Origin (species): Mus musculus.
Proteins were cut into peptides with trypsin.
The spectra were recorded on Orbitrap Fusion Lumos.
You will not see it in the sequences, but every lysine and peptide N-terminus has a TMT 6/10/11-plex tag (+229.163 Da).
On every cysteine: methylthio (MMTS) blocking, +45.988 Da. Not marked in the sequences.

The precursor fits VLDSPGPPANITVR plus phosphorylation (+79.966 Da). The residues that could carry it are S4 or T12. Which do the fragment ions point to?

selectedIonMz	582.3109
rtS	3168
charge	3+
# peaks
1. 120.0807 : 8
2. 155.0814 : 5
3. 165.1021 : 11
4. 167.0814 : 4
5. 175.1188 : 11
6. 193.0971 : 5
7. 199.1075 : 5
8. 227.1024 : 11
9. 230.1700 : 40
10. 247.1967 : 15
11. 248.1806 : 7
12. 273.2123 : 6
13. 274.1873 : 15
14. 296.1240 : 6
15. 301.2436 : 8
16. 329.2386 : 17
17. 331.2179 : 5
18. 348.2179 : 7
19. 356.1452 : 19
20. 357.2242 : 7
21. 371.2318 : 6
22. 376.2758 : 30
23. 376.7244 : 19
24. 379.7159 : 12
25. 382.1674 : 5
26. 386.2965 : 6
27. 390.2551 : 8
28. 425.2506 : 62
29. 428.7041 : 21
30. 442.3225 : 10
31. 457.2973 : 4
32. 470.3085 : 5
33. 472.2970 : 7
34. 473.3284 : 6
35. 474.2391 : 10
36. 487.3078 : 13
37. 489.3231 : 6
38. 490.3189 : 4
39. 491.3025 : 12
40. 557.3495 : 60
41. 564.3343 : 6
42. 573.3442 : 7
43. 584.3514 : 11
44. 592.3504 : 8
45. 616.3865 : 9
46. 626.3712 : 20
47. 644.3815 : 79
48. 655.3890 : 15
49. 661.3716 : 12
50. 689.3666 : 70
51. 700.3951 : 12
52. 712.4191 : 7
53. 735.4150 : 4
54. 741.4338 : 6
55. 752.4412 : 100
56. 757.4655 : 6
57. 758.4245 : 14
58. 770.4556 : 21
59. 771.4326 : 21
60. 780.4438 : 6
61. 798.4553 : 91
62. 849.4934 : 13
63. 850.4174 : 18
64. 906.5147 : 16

T12 accounts for b4 at 644.3815, b6 at 798.4553 and y7 at 850.4174, which S4 cannot do. The site of modification is T12; the peptide is VLDSPGPPANIT[Phospho]VR.

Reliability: 99%
Identified fragments:
175.1188 → y1
274.1873 → y2
850.4174 → y7
474.2391 → y8++
329.2386 → b1
442.3225 → b2
557.3495 → b3
644.3815 → b4
741.4338 → b5
798.4553 → b6
357.2242 → y3-H3PO4
470.3085 → y4-H3PO4
584.3514 → y5-H3PO4
655.3890 → y6-H3PO4
752.4412 → y7-H3PO4
376.7244 → y7-H3PO4++
849.4934 → y8-H3PO4
425.2506 → y8-H3PO4++
906.5147 → y9-H3PO4
626.3712 → b4-H2O
780.4438 → b6-H2O
301.2436 → a1
616.3865 → a4
770.4556 → a6
155.0814 → int. PG
230.1700 → tag ion